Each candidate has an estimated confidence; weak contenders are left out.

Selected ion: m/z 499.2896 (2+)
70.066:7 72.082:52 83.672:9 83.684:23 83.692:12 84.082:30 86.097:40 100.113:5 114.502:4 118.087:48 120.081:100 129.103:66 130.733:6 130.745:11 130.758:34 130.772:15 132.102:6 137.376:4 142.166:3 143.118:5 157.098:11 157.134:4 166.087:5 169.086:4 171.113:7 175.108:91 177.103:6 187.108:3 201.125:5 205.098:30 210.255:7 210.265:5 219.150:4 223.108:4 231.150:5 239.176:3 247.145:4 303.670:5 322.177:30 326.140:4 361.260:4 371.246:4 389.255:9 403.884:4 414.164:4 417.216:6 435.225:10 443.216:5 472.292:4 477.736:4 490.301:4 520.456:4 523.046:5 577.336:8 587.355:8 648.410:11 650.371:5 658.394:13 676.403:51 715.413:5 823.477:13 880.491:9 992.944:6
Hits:
1. KLFTSVFGV | near certain, 99%
Elemental formula: C49H76N10O12 | Monoisotopic mass: 996.5644 Da | Error: +0.2 ppm | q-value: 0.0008 | Protein match: DNA nucleotidylexotransferase (DNTT, P04053) | Protein positions: 250-258 | Precursor neutral mass: 996.565 Da | Order not fixed by the main ion series: K1-F3
Peak assignments:
70.066 7 ?
72.082 52 imm. V
83.672 9 ?
83.684 23 ?
83.692 12 ?
84.082 30 imm. K-17
86.097 40 imm. L/I
100.113 5 ?
114.502 4 ?
118.087 48 y1
120.081 100 imm. F
129.103 66 ?
130.733 6 ?
130.745 11 ?
130.758 34 ?
130.772 15 ?
132.102 6 ?
137.376 4 ?
142.166 3 ?
143.118 5 ?
157.098 11 y2-18
157.134 4 ?
166.087 5 ?
169.086 4 ?
171.113 7 ?
175.108 91 y2
177.103 6 int. FG-28
187.108 3 int. SV
201.125 5 ?
205.098 30 int. FG
210.255 7 ?
210.265 5 ?
219.150 4 int. VF-28
223.108 4 ?
231.150 5 ?
239.176 3 ?
247.145 4 int. VF
303.670 5 ?
322.177 30 y3
326.140 4 ?
361.260 4 a3
371.246 4 b3-18
389.255 9 b3
403.884 4 ?
414.164 4 ?
417.216 6 ?
435.225 10 int. FTSV
443.216 5 ?
472.292 4 b4-18
477.736 4 ?
490.301 4 b4
520.456 4 ?
523.046 5 ?
577.336 8 b5
587.355 8 ?
648.410 11 a6
650.371 5 ?
658.394 13 b6-18
676.403 51 b6
715.413 5 ?
823.477 13 b7
880.491 9 b8
992.944 6 ?

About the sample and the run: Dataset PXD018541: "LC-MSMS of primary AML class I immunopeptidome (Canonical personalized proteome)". Sample organism: Homo sapiens. Conditions of this sample: material: xenograft tumor from NSG mouse; clinical group: acute myeloid leukemia; extract: MHC class I peptides. The experiment did not involve protease digestion of the sample. The mass spectrometer used for acquisition was Q Exactive HF.